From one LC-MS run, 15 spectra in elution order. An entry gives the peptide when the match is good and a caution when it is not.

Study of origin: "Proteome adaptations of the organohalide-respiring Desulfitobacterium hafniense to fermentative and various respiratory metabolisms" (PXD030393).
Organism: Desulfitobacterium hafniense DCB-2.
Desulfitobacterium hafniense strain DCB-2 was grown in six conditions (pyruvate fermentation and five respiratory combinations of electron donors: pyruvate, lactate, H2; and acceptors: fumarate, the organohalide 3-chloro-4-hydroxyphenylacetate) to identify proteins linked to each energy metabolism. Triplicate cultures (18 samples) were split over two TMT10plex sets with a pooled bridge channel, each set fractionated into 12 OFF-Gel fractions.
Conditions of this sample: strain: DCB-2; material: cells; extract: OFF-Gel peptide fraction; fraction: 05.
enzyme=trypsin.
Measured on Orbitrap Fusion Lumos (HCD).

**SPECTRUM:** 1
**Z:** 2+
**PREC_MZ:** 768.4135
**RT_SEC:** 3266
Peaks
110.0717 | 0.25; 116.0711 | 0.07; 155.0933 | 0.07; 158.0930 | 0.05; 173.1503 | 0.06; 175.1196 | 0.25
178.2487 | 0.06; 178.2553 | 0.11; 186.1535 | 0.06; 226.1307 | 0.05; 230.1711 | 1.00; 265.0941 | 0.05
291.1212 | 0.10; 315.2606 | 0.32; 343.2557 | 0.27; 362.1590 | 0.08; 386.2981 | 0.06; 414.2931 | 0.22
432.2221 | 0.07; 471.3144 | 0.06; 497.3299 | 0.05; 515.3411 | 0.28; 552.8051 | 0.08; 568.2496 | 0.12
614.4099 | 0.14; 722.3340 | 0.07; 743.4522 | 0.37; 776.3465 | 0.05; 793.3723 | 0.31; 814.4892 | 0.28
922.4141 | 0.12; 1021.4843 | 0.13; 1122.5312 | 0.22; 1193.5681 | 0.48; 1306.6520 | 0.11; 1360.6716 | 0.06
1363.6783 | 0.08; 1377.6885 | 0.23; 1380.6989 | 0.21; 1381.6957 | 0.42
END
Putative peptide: (tmt)-IATVEAHH(ox)QER
Assignment confidence: 60%
Next best: (tmt)-IATVEAH(ox)HQER [15%]
Explained peaks, taking the likeliest candidate: y1 (175.1196) | y3 (432.2221) | y5 (722.3340) | y6 (793.3723) | y7 (922.4141) | y8 (1021.4843) | y9 (1122.5312) | y10 (1193.5681) | b1 (343.2557) | b2 (414.2931) | b3 (515.3411) | b4 (614.4099) | b5 (743.4522) | b6 (814.4892) | b8²⁺ (552.8051) | y1-NH3 (158.0930) | y4-NH3 (568.2496) | y6-NH3 (776.3465) | b3-H2O (497.3299) | a1 (315.2606) | a2 (386.2981) | int(HH(ox)) (291.1212) | int(AHH(ox)) (362.1590) | imm H (110.0717) | intact tag (230.1711)

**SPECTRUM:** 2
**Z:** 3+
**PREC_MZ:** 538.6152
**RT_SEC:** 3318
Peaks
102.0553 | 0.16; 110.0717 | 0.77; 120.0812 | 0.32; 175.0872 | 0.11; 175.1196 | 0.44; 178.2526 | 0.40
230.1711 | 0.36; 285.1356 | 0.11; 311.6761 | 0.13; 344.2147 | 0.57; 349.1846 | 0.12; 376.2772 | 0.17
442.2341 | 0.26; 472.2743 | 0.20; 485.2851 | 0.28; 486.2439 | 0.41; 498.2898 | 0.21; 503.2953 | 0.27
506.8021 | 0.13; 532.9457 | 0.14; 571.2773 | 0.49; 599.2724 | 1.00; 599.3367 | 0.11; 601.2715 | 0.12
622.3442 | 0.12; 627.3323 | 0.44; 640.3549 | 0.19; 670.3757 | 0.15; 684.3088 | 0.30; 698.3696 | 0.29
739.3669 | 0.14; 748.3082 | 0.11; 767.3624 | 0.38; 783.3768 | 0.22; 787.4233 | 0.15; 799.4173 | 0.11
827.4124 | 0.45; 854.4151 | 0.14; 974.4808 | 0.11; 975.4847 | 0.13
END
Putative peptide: none found

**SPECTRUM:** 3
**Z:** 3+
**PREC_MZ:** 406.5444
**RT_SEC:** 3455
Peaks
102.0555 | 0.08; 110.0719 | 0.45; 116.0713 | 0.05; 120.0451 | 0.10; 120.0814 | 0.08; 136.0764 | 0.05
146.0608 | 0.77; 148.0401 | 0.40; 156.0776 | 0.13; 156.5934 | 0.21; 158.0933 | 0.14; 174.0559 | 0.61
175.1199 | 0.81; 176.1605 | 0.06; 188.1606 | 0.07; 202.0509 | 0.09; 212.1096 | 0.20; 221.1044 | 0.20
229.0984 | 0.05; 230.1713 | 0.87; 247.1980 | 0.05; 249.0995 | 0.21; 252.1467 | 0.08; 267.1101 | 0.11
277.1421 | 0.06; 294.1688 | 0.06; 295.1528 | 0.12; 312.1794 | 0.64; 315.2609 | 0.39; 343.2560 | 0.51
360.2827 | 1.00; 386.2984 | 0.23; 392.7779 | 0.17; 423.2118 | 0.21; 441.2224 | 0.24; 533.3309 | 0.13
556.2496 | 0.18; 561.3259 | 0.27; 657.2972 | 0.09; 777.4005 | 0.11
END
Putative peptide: (tmt)-IW(diox)TDEHR
Assignment confidence: 90%
Intensity explained: 59%; Bond coverage: 6 of 6; Protein: Adenylosuccinate lyase (Dhaf_1473, B8FP00); Location: 13-19
Explained peaks: y1 (175.1199) | y2 (312.1794) | y2²⁺ (156.5934) | y3 (441.2224) | y4 (556.2496) | y5 (657.2972) | b1 (343.2560) | b2 (561.3259) | b4 (777.4005) | y1-NH3 (158.0933) | y2-H2O (294.1688) | y2-NH3 (295.1528) | y3-H2O (423.2118) | y3-H2O²⁺ (212.1096) | a1 (315.2609) | a2 (533.3309) | int(EH-H2O) (249.0995) | int(EH) (267.1101) | imm E (102.0555) | imm H (110.0719) | intact tag (230.1713)

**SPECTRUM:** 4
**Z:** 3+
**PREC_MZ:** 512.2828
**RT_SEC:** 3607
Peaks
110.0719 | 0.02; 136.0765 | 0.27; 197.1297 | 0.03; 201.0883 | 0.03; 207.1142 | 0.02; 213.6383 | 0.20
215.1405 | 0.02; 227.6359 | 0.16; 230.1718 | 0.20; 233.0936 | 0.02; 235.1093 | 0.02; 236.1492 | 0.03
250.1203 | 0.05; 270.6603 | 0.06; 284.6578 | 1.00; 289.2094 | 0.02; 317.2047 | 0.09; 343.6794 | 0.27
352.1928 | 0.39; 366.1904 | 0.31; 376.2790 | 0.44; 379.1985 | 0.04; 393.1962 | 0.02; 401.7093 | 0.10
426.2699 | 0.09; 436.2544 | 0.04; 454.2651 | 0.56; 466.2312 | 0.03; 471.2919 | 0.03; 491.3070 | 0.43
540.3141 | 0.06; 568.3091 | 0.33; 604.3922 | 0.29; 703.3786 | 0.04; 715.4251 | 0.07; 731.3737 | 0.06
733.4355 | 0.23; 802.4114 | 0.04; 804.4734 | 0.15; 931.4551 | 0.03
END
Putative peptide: (tmt)-SHNYAELDK(tmt)
Assignment confidence: 99%
Intensity explained: 82%; Bond coverage: 8 of 8; Protein: Mycofactocin maturase MftC (Dhaf_3352, B8G2M0); Location: 185-193; Termini: one end was not made by the enzyme
Explained peaks: y1 (376.2790) | y2 (491.3070) | y3 (604.3922) | y4 (733.4355) | y5 (804.4734) | b1 (317.2047) | b2 (454.2651) | b2²⁺ (227.6359) | b3 (568.3091) | b3²⁺ (284.6578) | b4 (731.3737) | b4²⁺ (366.1904) | b5 (802.4114) | b5²⁺ (401.7093) | b6 (931.4551) | b6²⁺ (466.2312) | y4-H2O (715.4251) | b2-H2O (436.2544) | b5-NH3²⁺ (393.1962) | a1 (289.2094) | a2 (426.2699) | a3 (540.3141) | a4 (703.3786) | int(AE) (201.0883) | int(YA-CO) (207.1142) | int(YA) (235.1093) | imm H (110.0719) | imm Y (136.0765) | intact tag (230.1718)

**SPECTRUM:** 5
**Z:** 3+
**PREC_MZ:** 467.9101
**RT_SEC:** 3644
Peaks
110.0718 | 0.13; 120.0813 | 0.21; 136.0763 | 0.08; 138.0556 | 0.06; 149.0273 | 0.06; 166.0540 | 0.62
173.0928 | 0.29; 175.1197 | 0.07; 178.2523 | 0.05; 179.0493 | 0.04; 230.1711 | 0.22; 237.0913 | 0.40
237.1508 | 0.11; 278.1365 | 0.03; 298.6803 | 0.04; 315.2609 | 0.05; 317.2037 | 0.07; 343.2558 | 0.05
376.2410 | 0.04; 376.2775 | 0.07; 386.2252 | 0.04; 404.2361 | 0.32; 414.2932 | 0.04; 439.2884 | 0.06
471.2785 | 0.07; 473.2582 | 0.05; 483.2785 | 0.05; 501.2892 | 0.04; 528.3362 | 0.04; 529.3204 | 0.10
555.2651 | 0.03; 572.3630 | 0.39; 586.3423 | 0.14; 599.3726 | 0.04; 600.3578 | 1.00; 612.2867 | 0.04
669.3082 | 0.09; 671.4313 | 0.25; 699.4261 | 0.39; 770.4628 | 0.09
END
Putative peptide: (tmt)-IADGFGGGGHQ(deam)R
Assignment confidence: 90%
Intensity explained: 20%; Bond coverage: 8 of 11; Protein: Phosphoesterase RecJ domain protein (Dhaf_3674, B8FR04); Location: 284-295
Explained peaks: y1 (175.1197) | y5 (555.2651) | y5²⁺ (278.1365) | y6 (612.2867) | y7 (669.3082) | b1 (343.2558) | b2 (414.2932) | b3 (529.3204) | b4 (586.3423) | a1 (315.2609) | imm H (110.0718) | imm F (120.0813) | intact tag (230.1711)

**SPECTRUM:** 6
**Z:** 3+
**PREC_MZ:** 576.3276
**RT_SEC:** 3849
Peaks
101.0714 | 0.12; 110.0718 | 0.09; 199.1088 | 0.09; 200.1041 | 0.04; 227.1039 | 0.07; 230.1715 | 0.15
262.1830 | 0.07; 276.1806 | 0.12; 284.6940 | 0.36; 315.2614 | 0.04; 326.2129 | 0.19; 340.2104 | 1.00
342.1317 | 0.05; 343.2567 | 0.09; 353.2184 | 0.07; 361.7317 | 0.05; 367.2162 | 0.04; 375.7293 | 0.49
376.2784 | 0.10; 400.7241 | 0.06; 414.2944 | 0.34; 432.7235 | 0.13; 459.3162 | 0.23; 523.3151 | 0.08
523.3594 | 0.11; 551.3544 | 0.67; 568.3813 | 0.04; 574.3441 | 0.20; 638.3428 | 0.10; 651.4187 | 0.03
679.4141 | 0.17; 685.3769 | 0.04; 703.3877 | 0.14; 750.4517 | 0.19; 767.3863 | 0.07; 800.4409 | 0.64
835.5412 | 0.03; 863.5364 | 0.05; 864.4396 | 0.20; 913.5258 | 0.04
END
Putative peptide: (tmt)-IAHQALPEDM(ox)K(tmt)
Assignment confidence: 99%
Intensity explained: 88%; Bond coverage: 10 of 10; Protein: Transcriptional regulator, TetR family (Dhaf_4522, B8FWM5); Location: 104-114; Termini: one end was not made by the enzyme
Explained peaks: y1 (376.2784) | y2 (523.3151) | y3 (638.3428) | y4 (767.3863) | y5 (864.4396) | y5²⁺ (432.7235) | b1 (343.2567) | b2 (414.2944) | b3 (551.3544) | b3²⁺ (276.1806) | b4 (679.4141) | b4²⁺ (340.2104) | b5 (750.4517) | b5²⁺ (375.7293) | b6 (863.5364) | y2-CH4SO (459.3162) | y3-CH4SO (574.3441) | y4-CH4SO (703.3877) | y5-CH4SO (800.4409) | y5-CH4SO²⁺ (400.7241) | y6-CH4SO (913.5258) | b5-NH3²⁺ (367.2162) | a1 (315.2614) | a3 (523.3594) | a4 (651.4187) | a6 (835.5412) | int(PE-CO) (199.1088) | int(QA) (200.1041) | int(PE) (227.1039) | int(PED) (342.1317) | imm Q (101.0714) | imm H (110.0718) | intact tag (230.1715)

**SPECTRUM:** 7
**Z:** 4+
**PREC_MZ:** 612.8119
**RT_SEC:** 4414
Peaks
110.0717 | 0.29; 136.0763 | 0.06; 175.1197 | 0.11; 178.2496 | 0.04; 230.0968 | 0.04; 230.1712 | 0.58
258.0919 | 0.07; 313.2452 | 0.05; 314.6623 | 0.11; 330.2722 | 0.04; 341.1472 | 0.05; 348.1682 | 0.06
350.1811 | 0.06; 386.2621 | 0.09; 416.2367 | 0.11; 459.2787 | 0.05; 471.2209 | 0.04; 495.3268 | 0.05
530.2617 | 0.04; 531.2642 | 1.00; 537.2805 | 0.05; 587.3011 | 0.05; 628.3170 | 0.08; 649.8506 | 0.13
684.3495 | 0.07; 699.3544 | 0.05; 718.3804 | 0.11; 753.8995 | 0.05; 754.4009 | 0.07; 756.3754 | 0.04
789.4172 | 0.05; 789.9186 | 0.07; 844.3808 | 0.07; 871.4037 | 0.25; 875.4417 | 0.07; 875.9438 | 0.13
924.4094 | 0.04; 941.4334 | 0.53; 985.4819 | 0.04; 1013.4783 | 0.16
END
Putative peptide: (tmt)-GEDPAGDAAHK(tmt)PC(cam)FTAW(kyn)R
Assignment confidence: 90%
Intensity explained: 88%; Bond coverage: 14 of 17; Protein: Radical SAM domain protein (Dhaf_4182, B8FTU8); Location: 265-282
Explained peaks: y1 (175.1197) | y4 (537.2805) | y5 (684.3495) | y6 (844.3808) | y7 (941.4334) | y7²⁺ (471.2209) | y8²⁺ (649.8506) | y9²⁺ (718.3804) | y10²⁺ (753.8995) | y11²⁺ (789.4172) | y13²⁺ (875.4417) | b2 (416.2367) | b3 (531.2642) | b4 (628.3170) | b5 (699.3544) | b6 (756.3754) | b7 (871.4037) | b9 (1013.4783) | b11²⁺ (754.4009) | y2-NH3 (348.1682) | a9 (985.4819) | int(PC(cam)-CO) (230.0968) | int(PC(cam)) (258.0919) | int(DPAG) (341.1472) | int(HK(tmt)) (495.3268) | imm H (110.0717) | intact tag (230.1712) | y11²⁺ isotope (789.9186) | y13²⁺ isotope (875.9438)

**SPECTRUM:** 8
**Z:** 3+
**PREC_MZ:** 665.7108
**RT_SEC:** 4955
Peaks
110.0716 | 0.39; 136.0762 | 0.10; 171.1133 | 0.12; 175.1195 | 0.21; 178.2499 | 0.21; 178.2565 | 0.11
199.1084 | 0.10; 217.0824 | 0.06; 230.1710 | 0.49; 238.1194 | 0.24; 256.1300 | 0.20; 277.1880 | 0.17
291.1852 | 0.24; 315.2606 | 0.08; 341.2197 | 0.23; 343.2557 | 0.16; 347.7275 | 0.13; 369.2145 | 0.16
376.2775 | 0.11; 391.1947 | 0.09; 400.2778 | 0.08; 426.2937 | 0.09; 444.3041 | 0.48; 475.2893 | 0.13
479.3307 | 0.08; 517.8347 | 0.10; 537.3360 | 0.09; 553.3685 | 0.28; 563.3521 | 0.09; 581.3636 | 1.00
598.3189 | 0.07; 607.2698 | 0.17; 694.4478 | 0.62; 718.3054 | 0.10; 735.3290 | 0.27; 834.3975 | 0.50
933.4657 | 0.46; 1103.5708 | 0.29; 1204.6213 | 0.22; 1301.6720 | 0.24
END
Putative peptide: (tmt)-ITHLPTGIVVQSQ(deam)SER
Assignment confidence: 95%
Intensity explained: 85%; Bond coverage: 13 of 15; Protein: Peptide chain release factor 2 (prfB, B8FYY9); Location: 262-277
Explained peaks: y1 (175.1195) | y3 (391.1947) | y5 (607.2698) | y6 (735.3290) | y7 (834.3975) | y8 (933.4657) | y10 (1103.5708) | y11 (1204.6213) | y12 (1301.6720) | b1 (343.2557) | b2 (444.3041) | b3 (581.3636) | b3²⁺ (291.1852) | b4 (694.4478) | b4²⁺ (347.7275) | b7²⁺ (475.2893) | y6-NH3 (718.3054) | b2-H2O (426.2937) | b3-H2O (563.3521) | a1 (315.2606) | a3 (553.3685) | int(GI) (171.1133) | int(PT) (199.1084) | int(SQ(deam)) (217.0824) | int(PTG-H2O) (238.1194) | int(PTG) (256.1300) | int(LPTG) (369.2145) | imm H (110.0716) | intact tag (230.1710)

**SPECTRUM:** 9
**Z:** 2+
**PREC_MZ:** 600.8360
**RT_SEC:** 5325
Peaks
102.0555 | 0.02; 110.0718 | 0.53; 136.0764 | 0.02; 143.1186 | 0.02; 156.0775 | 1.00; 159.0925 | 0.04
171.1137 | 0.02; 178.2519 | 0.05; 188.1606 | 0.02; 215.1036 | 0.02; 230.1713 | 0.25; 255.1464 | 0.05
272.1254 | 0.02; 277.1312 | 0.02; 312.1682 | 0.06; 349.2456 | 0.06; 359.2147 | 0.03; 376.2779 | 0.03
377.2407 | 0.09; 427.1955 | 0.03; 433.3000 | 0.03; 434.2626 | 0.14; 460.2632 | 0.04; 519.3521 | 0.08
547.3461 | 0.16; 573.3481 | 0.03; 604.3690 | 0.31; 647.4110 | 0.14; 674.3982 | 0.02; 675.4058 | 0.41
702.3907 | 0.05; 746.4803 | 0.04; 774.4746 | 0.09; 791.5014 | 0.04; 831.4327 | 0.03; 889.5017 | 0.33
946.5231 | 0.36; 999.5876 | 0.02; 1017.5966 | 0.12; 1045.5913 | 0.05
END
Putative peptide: (tmt)-FGLGAVDGVH
Assignment confidence: 99%
Intensity explained: 90%; Bond coverage: 9 of 9; Protein: D-lactate dehydrogenase (cytochrome) (Dhaf_3228, B8G1J4); Location: 682-691; Termini: one end was not made by the enzyme
Explained peaks: y1 (156.0775) | y2 (255.1464) | y3 (312.1682) | y4 (427.1955) | b1 (377.2407) | b2 (434.2626) | b3 (547.3461) | b4 (604.3690) | b5 (675.4058) | b6 (774.4746) | b7 (889.5017) | b8 (946.5231) | b9 (1045.5913) | a1 (349.2456) | a3 (519.3521) | a5 (647.4110) | a6 (746.4803) | a9 (1017.5966) | int(GL-CO) (143.1186) | int(GL) (171.1137) | int(VD) (215.1036) | int(VDG) (272.1254) | imm H (110.0718) | intact tag (230.1713)

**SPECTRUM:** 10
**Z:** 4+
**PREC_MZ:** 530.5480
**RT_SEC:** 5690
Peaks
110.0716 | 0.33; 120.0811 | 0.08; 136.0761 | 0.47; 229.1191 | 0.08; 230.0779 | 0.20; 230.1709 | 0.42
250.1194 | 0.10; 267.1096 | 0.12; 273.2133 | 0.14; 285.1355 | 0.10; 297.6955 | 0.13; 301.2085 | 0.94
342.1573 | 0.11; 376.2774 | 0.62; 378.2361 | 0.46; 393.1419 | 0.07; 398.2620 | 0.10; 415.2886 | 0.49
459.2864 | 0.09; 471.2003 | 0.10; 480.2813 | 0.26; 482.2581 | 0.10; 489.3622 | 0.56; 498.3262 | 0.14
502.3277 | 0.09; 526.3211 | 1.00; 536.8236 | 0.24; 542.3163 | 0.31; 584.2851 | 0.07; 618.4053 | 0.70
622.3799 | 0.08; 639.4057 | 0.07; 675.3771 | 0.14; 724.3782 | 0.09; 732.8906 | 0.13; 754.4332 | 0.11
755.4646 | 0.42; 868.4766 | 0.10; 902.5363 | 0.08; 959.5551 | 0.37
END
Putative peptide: unassigned

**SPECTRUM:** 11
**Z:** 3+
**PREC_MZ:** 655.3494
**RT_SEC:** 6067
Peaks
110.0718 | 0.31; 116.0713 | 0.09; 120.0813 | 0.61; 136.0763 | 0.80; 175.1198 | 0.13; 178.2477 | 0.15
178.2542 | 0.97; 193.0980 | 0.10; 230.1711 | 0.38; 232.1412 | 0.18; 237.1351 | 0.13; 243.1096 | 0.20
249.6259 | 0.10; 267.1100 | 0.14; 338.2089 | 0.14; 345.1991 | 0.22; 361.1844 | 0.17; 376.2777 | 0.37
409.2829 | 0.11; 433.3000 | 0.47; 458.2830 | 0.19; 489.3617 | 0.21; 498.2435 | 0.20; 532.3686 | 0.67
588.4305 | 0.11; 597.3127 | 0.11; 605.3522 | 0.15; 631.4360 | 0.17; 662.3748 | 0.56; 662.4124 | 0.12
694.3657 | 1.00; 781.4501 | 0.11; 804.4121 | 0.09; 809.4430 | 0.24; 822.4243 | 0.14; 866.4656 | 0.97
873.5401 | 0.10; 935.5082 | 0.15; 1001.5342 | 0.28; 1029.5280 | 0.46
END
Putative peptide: (tmt)-DIFGFGYIQPVHQ(deam)GR
Assignment confidence: 99%
Intensity explained: 66%; Bond coverage: 14 of 14; Protein: Tryptophanase (tnaA, Q24Q61); Location: 93-107
Explained peaks: y1 (175.1198) | y2 (232.1412) | y3 (361.1844) | y4 (498.2435) | y4²⁺ (249.6259) | y5 (597.3127) | y6 (694.3657) | y7 (822.4243) | y8 (935.5082) | b1 (345.1991) | b2 (458.2830) | b3 (605.3522) | b4 (662.3748) | b5 (809.4430) | b6 (866.4656) | b7 (1029.5280) | a5 (781.4501) | a7 (1001.5342) | int(VH) (237.1351) | int(HQ(deam)) (267.1100) | imm H (110.0718) | imm F (120.0813) | imm Y (136.0763) | intact tag (230.1711)

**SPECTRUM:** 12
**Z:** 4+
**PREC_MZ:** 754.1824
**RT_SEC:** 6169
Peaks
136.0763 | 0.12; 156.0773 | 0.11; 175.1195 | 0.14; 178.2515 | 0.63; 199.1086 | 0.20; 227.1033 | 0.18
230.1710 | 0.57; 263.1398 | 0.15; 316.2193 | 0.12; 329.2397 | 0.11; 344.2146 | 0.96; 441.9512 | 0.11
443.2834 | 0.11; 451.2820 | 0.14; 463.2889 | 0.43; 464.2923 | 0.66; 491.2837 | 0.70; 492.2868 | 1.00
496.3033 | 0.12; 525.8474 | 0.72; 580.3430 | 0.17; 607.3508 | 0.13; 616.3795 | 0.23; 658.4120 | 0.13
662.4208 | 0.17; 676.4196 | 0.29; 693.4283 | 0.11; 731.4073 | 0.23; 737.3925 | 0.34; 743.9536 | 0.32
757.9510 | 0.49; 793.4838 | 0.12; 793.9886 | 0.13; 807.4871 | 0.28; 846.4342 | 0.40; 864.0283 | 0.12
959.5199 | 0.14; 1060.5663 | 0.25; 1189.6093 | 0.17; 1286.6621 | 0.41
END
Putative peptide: (tmt)-VNHLK(tmt)PGFYVLPETLDDNITIR selected as M+1
Assignment confidence: 99%
Intensity explained: 44%; Bond coverage: 16 of 21; Protein: Flagellar Assembly Protein A N-terminal region domain-containing protein (Dhaf_4099, B8FTL6); Location: 97-118
Explained peaks: y1 (175.1195) | y5 (616.3795) | y6 (731.4073) | y7 (846.4342) | y8 (959.5199) | y9 (1060.5663) | y10 (1189.6093) | y11 (1286.6621) | b1 (329.2397) | b2 (443.2834) | b3 (580.3430) | b4 (693.4283) | b5²⁺ (525.8474) | b8²⁺ (676.4196) | b8³⁺ (451.2820) | b9²⁺ (757.9510) | b10²⁺ (807.4871) | b11²⁺ (864.0283) | imm Y (136.0763) | intact tag (230.1710)

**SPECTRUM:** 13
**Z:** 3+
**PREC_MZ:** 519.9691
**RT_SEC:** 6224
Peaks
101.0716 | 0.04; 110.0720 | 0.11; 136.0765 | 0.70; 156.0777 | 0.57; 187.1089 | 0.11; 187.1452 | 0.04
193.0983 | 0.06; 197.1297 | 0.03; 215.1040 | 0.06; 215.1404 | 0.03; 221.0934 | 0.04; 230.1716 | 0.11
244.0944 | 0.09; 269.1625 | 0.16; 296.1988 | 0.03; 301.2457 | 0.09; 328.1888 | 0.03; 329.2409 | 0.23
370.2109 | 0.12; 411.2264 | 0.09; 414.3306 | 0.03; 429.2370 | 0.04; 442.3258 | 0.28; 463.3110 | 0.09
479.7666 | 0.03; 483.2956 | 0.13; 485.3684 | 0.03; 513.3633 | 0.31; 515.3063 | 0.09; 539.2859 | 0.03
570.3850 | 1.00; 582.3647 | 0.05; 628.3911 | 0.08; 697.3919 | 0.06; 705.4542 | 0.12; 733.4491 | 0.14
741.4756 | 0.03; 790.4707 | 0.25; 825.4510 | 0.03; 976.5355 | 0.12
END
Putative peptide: (tmt)-VLAGYGADVLTIH
Assignment confidence: 99%
Intensity explained: 91%; Bond coverage: 12 of 12; Protein: Orotidine 5'-phosphate decarboxylase (pyrF, B8FT07); Location: 84-96; Termini: one end was not made by the enzyme
Explained peaks: y1 (156.0777) | y2 (269.1625) | y3 (370.2109) | y4 (483.2956) | y5 (582.3647) | y6 (697.3919) | y8 (825.4510) | b1 (329.2409) | b2 (442.3258) | b3 (513.3633) | b4 (570.3850) | b5 (733.4491) | b6 (790.4707) | b8 (976.5355) | a1 (301.2457) | a2 (414.3306) | a3 (485.3684) | a5 (705.4542) | int(DV-CO) (187.1089) | int(LT-CO) (187.1452) | int(GY-CO) (193.0983) | int(LT-H2O) (197.1297) | int(DV) (215.1040) | int(LT) (215.1404) | int(GY) (221.0934) | int(GAD) (244.0944) | int(DVL) (328.1888) | int(DVLT) (429.2370) | imm H (110.0720) | imm Y (136.0765) | intact tag (230.1716)

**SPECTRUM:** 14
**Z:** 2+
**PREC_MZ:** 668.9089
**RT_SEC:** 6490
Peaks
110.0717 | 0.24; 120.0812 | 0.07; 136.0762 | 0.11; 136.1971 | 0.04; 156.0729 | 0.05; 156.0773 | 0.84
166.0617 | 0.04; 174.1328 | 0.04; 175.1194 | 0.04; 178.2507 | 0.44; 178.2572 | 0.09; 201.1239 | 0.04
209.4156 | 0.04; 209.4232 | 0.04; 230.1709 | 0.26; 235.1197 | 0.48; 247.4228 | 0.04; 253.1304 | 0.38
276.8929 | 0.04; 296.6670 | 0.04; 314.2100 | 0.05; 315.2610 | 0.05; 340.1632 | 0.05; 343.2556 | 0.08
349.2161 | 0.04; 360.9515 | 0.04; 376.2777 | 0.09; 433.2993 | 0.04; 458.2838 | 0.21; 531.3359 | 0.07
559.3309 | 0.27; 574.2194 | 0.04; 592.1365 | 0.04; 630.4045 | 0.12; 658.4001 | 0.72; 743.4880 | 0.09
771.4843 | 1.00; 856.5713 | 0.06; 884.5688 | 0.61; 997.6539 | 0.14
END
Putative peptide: (tmt)-IDTVLLISPH
Assignment confidence: 99%
Intensity explained: 81%; Bond coverage: 9 of 9; Protein: AMMECR1 domain protein (Dhaf_2680, B8FW94); Location: 46-55; Termini: one end was not made by the enzyme
Explained peaks: y1 (156.0773) | y2 (253.1304) | y3 (340.1632) | b1 (343.2556) | b2 (458.2838) | b3 (559.3309) | b4 (658.4001) | b5 (771.4843) | b6 (884.5688) | b7 (997.6539) | y2-H2O (235.1197) | a1 (315.2610) | a3 (531.3359) | a4 (630.4045) | a5 (743.4880) | a6 (856.5713) | int(TV) (201.1239) | int(TVL) (314.2100) | imm H (110.0717) | intact tag (230.1709)

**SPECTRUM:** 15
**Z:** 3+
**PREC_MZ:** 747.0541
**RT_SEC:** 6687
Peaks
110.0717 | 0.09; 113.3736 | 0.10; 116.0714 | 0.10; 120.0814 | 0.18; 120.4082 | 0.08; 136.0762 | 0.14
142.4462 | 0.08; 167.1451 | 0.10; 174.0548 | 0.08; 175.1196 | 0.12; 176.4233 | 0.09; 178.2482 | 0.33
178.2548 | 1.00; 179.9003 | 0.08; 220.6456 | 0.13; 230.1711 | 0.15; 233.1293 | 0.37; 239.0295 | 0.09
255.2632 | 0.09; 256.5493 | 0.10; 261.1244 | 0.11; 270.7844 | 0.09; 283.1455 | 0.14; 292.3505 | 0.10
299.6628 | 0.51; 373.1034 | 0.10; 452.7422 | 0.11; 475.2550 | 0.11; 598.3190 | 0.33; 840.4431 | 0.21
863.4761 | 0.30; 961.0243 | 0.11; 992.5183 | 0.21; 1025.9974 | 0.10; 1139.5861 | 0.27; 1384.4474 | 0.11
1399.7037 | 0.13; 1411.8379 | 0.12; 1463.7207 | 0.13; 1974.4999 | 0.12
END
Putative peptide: (tmt)-TH(ox)NLEPYFESFINNLR
Assignment confidence: 40%
Explained peaks: y1 (175.1196) | y7 (863.4761) | y8 (992.5183) | y9 (1139.5861) | y11 (1399.7037) | b3 (598.3190) | b3²⁺ (299.6628) | b5 (840.4431) | imm H (110.0717) | imm F (120.0814) | imm Y (136.0762) | intact tag (230.1711)